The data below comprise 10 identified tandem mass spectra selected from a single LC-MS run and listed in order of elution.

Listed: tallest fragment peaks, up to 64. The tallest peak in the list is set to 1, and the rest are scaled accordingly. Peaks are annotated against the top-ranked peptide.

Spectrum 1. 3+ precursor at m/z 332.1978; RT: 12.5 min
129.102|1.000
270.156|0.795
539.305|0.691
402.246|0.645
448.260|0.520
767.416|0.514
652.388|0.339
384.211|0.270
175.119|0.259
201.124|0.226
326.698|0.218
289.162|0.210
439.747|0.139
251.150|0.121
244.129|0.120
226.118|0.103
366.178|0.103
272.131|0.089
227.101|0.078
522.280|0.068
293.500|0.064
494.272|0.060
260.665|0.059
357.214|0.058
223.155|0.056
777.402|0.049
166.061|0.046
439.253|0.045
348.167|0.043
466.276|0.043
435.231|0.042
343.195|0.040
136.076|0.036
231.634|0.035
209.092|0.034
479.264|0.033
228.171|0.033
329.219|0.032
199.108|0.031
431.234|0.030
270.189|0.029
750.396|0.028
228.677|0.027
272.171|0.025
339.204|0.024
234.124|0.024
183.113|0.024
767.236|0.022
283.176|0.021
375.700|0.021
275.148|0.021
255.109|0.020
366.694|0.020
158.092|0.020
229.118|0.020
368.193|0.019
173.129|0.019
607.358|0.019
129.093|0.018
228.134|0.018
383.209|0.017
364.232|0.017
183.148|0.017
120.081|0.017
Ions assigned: [(175.119, "y1"), (289.162, "y2"), (402.246, "y3"), (539.305, "y4"), (270.156, "y4²⁺"), (652.388, "y5"), (326.698, "y5²⁺"), (767.416, "y6"), (384.211, "y6²⁺"), (448.260, "y7²⁺"), (228.171, "b2"), (343.195, "b3"), (158.092, "y1-NH3"), (522.280, "y4-NH3"), (750.396, "y6-NH3"), (375.700, "y6-NH3²⁺"), (439.747, "y7-NH3²⁺"), (439.253, "b4-NH3"), (201.124, "int DI-CO"), (223.155, "int IH-CO"), (228.134, "int LN"), (229.118, "int DI"), (244.129, "int KD"), (251.150, "int IH"), (357.214, "int KDI"), (364.232, "int IHL"), (366.178, "int DIH"), (479.264, "int DIHL"), (494.272, "int KDIH")]
Top hit: VKDIHLNR (99%)

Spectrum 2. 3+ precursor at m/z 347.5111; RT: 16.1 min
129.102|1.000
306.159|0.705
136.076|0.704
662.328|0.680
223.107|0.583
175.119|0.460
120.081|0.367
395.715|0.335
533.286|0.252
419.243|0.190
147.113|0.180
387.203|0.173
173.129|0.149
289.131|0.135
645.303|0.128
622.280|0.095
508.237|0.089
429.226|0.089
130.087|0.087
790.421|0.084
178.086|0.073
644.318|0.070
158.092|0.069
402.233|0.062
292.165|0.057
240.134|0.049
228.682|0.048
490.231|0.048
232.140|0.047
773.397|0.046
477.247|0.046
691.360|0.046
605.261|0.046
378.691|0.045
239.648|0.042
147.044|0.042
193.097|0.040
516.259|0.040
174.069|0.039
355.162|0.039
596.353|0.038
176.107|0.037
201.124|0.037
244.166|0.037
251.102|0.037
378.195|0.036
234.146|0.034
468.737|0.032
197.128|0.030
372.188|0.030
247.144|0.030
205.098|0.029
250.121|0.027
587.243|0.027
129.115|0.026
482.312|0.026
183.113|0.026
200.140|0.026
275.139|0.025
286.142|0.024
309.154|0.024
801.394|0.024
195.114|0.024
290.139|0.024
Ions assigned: [(175.119, "y1"), (306.159, "y2"), (419.243, "y3"), (533.286, "y4"), (662.328, "y5"), (790.421, "y6"), (395.715, "y6²⁺"), (477.247, "y7²⁺"), (251.102, "b2"), (508.237, "b4"), (622.280, "b5"), (158.092, "y1-NH3"), (289.131, "y2-NH3"), (516.259, "y4-NH3"), (644.318, "y5-H2O"), (645.303, "y5-NH3"), (773.397, "y6-NH3"), (387.203, "y6-NH3²⁺"), (468.737, "y7-NH3²⁺"), (490.231, "b4-H2O"), (605.261, "b5-NH3"), (223.107, "a2"), (292.165, "int YK"), (372.188, "int KEN"), (129.115, "immonium R"), (136.076, "immonium Y")]
Top hit: SYKENIMR (99%)

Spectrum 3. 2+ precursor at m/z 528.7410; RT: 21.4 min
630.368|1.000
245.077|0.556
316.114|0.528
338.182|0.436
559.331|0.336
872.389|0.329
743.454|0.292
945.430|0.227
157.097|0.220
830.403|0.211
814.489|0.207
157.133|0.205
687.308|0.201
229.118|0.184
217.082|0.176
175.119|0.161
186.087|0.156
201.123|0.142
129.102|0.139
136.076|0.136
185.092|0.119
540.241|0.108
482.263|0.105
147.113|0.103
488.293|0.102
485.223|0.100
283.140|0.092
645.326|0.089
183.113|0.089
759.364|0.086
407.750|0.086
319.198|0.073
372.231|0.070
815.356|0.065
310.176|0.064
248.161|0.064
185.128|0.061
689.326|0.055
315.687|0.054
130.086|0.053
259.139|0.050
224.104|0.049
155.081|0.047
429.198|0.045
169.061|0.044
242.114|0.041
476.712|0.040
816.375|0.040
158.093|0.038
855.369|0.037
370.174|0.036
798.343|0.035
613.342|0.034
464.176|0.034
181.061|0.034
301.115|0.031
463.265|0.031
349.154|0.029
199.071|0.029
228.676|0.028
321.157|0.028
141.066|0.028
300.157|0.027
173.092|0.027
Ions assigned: [(175.119, "y1"), (338.182, "y2"), (540.241, "y4"), (687.308, "y5"), (872.389, "y7"), (485.223, "y8²⁺"), (185.092, "b2"), (242.114, "b3"), (370.174, "b4"), (158.093, "y1-NH3"), (321.157, "y2-NH3"), (798.343, "y6-NH3"), (855.369, "y7-NH3"), (476.712, "y8-NH3²⁺"), (224.104, "b3-H2O"), (157.097, "a2"), (283.140, "int PGQ"), (136.076, "immonium Y")]
Top hit: SPGQFSDYR (99%)

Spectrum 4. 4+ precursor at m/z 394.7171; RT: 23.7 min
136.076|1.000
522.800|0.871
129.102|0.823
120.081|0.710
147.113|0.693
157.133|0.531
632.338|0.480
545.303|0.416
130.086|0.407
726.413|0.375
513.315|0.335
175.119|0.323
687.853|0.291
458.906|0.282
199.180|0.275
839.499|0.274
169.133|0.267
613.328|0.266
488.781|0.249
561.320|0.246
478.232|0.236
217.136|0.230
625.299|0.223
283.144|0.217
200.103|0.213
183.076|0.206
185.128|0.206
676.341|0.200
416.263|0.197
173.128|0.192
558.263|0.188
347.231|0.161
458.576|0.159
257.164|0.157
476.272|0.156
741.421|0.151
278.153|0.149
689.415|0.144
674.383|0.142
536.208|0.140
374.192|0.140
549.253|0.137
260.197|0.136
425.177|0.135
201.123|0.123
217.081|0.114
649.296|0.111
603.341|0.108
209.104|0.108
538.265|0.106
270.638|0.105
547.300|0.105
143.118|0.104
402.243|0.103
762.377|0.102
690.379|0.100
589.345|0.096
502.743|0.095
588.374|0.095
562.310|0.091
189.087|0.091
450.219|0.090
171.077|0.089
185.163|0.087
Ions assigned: [(147.113, "y1"), (260.197, "y2"), (347.231, "y3"), (476.272, "y4"), (613.328, "y5"), (726.413, "y6"), (839.499, "y7"), (488.781, "y8²⁺"), (632.338, "y11²⁺"), (185.128, "b2"), (129.102, "y1-H2O"), (130.086, "y1-NH3"), (687.853, "y12-NH3²⁺"), (157.133, "a2"), (425.177, "int SEAH")]
Top hit: LAQSEAHIIHESLK (99%)

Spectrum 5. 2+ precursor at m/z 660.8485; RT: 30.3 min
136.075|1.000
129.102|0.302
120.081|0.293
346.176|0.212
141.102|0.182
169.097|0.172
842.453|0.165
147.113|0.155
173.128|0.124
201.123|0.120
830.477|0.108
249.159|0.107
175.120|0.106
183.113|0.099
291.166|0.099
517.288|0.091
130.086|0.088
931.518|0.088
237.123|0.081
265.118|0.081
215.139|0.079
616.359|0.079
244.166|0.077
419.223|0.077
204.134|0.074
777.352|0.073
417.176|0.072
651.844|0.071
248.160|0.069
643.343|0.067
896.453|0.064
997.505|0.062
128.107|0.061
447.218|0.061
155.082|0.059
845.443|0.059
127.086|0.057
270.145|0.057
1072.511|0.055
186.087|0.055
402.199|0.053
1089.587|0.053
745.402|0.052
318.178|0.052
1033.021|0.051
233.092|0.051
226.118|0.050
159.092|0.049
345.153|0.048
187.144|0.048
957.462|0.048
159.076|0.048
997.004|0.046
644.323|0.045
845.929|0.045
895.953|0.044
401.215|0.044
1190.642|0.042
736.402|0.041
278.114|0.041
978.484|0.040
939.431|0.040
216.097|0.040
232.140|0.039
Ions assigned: [(147.113, "y1"), (248.160, "y2"), (830.477, "y9"), (931.518, "y10"), (186.087, "b2"), (129.102, "y1-H2O"), (130.086, "y1-NH3"), (651.844, "p-H2O²⁺"), (120.081, "immonium F")]
Top hit: QGGFTGGAINAVTK (90%)
Another precursor seems to contribute: VTYLPATTTGAYAHTSKENLVQSGK [z=4] - b2 201.123, y2 204.134, y3 291.166, y4 419.223, y10 1089.587, y11 1190.642

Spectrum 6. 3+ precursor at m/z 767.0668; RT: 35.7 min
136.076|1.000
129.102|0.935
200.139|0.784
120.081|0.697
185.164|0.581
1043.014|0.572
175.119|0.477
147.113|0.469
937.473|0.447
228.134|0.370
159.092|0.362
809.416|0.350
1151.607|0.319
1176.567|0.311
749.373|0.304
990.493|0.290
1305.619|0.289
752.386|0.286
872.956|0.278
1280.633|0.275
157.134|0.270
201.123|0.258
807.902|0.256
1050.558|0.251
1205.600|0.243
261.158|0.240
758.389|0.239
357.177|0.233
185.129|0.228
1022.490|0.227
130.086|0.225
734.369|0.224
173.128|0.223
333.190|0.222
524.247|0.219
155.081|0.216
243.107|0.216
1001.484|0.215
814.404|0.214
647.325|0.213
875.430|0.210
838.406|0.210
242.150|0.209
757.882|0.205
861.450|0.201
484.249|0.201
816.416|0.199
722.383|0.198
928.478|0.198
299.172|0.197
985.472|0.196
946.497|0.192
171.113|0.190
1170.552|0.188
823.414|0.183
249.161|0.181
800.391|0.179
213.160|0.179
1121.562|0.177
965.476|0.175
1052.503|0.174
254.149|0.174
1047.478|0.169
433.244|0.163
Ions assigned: [(147.113, "y1"), (261.158, "y2"), (433.244, "y4"), (734.369, "y7"), (1205.600, "y11"), (752.386, "y14²⁺"), (816.416, "y15²⁺"), (872.956, "y16²⁺"), (185.129, "b2"), (299.172, "b3"), (129.102, "y1-H2O"), (130.086, "y1-NH3"), (807.902, "y15-NH3²⁺"), (928.478, "y17-NH3²⁺"), (157.134, "a2"), (484.249, "int NQQL")]
Top hit: LANQQLQANIDDLKSDVATNK (99%)

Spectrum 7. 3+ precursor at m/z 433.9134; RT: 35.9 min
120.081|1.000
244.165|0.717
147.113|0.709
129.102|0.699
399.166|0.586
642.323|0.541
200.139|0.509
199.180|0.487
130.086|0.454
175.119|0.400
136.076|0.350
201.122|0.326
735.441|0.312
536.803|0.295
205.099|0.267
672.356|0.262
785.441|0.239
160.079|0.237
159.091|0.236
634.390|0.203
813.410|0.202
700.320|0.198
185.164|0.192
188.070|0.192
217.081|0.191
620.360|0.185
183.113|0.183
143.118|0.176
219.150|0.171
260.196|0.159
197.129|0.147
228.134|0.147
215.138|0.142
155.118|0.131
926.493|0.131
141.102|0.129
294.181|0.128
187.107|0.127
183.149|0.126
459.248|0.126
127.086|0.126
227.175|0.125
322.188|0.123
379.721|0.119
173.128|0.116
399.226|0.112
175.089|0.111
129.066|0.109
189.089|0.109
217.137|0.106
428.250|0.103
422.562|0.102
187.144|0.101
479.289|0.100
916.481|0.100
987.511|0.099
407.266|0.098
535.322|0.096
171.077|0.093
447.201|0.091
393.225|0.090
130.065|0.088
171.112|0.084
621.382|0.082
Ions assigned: [(147.113, "y1"), (260.196, "y2"), (187.144, "y3²⁺"), (479.289, "y8²⁺"), (536.803, "y9²⁺"), (228.134, "b2"), (129.102, "y1-H2O"), (130.086, "y1-NH3"), (200.139, "a2")]
Top hit: NIDELRADILK (99%)

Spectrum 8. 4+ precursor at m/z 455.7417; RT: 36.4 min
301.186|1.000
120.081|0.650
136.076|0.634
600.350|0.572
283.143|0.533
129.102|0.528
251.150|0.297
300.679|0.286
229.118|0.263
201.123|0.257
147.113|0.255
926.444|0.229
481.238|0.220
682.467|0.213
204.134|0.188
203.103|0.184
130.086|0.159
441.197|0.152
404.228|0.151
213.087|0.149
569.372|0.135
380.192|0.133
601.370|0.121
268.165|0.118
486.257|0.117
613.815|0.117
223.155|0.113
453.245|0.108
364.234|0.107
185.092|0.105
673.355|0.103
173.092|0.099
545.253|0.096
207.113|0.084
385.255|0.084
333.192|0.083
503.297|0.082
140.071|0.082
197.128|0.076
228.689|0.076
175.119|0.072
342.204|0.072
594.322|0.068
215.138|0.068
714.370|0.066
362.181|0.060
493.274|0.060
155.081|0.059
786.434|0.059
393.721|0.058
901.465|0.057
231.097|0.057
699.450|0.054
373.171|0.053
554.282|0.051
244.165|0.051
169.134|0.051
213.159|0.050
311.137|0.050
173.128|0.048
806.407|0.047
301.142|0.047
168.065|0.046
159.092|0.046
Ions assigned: [(147.113, "y1"), (204.134, "y2"), (301.186, "y3"), (545.253, "y5"), (673.355, "y6"), (786.434, "y7"), (393.721, "y7²⁺"), (901.465, "y8"), (613.815, "y11²⁺"), (231.097, "b2"), (481.238, "b4"), (594.322, "b5"), (806.407, "b7"), (129.102, "y1-H2O"), (130.086, "y1-NH3"), (213.087, "b2-H2O"), (203.103, "a2"), (453.245, "a4"), (342.204, "int LDL"), (362.181, "int ELH-H2O"), (364.234, "int LHI"), (373.171, "int KED"), (380.192, "int ELH"), (441.197, "int PDLD"), (486.257, "int DLKE"), (493.274, "int ELHI"), (554.282, "int PDLDL")]
Top hit: TELHIPDLDLKEDPGK (99%)

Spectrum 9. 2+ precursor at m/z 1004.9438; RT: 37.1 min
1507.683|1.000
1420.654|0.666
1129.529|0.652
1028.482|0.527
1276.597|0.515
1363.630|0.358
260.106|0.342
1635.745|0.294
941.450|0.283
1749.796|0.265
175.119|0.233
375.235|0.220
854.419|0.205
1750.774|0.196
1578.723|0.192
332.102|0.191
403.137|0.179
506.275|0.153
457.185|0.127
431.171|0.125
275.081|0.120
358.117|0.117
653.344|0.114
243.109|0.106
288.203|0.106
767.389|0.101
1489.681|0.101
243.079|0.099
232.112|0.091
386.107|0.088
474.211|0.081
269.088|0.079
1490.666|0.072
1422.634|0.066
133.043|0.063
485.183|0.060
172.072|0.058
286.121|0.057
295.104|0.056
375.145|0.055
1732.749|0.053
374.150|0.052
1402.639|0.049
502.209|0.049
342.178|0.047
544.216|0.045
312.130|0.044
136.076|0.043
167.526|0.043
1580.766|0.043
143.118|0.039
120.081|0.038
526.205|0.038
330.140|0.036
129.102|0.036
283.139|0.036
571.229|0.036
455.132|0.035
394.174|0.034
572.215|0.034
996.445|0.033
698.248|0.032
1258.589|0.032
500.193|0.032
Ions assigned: [(175.119, "y1"), (288.203, "y2"), (375.235, "y3"), (506.275, "y4"), (653.344, "y5"), (767.389, "y6"), (854.419, "y7"), (941.450, "y8"), (1028.482, "y9"), (1129.529, "y10"), (1276.597, "y11"), (1363.630, "y12"), (1420.654, "y13"), (1507.683, "y14"), (1578.723, "y15"), (1635.745, "y16"), (1749.796, "y17"), (260.106, "b2"), (374.150, "b3"), (431.171, "b4"), (502.209, "b5"), (1258.589, "y11-H2O"), (1402.639, "y13-H2O"), (1489.681, "y14-H2O"), (1490.666, "y14-NH3"), (1732.749, "y17-NH3"), (485.183, "b5-NH3"), (571.229, "b6-H2O"), (572.215, "b6-NH3"), (232.112, "a2"), (474.211, "a5"), (172.072, "int NG"), (243.109, "int NGA"), (275.081, "int C[Carbamidomethyl]N"), (330.140, "int NGAS"), (332.102, "int C[Carbamidomethyl]NG"), (403.137, "int C[Carbamidomethyl]NGA"), (120.081, "immonium F"), (133.043, "immonium C(cam)")]
Top hit: VC[Carbamidomethyl]NGASGSFTSSSNFMSIR (99%)

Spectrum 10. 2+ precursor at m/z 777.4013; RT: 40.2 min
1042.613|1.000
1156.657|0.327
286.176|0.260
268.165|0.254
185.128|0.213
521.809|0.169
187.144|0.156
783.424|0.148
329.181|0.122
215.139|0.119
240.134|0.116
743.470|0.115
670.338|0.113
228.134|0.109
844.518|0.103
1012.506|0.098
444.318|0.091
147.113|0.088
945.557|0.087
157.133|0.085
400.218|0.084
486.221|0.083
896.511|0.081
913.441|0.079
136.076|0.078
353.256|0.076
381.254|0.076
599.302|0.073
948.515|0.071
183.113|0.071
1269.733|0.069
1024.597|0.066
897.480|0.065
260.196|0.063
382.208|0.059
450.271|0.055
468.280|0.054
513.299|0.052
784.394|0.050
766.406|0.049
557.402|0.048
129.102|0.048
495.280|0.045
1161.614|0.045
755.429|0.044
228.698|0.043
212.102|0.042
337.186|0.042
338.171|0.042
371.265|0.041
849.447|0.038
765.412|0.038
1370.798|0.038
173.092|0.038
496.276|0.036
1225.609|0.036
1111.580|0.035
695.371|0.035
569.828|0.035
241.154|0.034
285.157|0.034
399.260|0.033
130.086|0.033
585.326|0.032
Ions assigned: [(147.113, "y1"), (695.371, "y6"), (766.406, "y7"), (913.441, "y8"), (1012.506, "y9"), (1111.580, "y10"), (1225.609, "y11"), (329.181, "b4"), (129.102, "y1-H2O"), (130.086, "y1-NH3"), (849.447, "y8-CH4SO"), (948.515, "y9-CH4SO"), (240.134, "b3-H2O"), (136.076, "immonium Y")]
Top hit: GTVANVVM[Oxidation]ASLNAYK (90%)

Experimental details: The digest was prepared with trypsin. Measured on Q Exactive HF (HCD).